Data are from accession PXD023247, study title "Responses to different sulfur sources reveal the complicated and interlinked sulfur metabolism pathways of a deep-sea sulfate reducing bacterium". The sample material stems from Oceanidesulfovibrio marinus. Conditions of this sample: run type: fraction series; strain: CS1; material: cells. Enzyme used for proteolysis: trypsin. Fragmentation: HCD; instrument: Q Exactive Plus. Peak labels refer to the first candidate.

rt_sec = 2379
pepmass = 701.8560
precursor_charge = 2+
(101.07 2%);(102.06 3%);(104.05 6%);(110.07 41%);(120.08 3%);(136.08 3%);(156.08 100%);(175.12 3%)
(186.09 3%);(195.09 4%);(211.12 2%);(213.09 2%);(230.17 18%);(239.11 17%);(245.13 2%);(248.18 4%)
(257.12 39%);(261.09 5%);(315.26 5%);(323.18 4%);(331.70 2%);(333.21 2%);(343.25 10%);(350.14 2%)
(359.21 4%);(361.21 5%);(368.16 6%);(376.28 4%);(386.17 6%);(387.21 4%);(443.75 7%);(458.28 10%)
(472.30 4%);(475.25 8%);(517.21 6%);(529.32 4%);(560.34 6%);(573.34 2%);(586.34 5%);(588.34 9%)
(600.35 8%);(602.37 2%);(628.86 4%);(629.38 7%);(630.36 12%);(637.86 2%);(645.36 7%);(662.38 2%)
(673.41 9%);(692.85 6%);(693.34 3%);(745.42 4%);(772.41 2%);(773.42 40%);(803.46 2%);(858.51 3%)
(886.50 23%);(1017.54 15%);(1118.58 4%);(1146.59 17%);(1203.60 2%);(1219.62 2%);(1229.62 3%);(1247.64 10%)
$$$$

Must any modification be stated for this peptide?
Yes, report a TMT 6/10/11-plex tag on the N-terminus.

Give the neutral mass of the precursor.
That works out to 1401.697 Da: (m/z − 1.00728) × 2.

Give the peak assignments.
156.08 -> y1; 257.12 -> y2; 386.17 -> y3; 517.21 -> y4; 361.21 -> b1; 475.25 -> b2; 588.34 -> b3; 645.36 -> b4; 773.42 -> b5; 886.50 -> b6; 1017.54 -> b7; 1146.59 -> b8; 1247.64 -> b9; 239.11 -> y2-H2O; 368.16 -> y3-H2O; 1229.62 -> b9-H2O; 333.21 -> a1; 560.34 -> a3; 745.42 -> a5; 858.51 -> a6; 1118.58 -> a8; 692.85 -> parent-H2O^2; 693.34 -> parent-NH3^2; 186.09 -> int. GQ; 245.13 -> int. IM; 261.09 -> int. ME; 101.07 -> immonium Q; 102.06 -> immonium E; 104.05 -> immonium M; 110.07 -> immonium H; 230.17 -> whole tag

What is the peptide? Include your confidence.
(tmt)-MNIGQIMETH, probability 99%

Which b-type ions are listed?
b1, b2, b3, b4, b5, b6, b7, b8 and b9.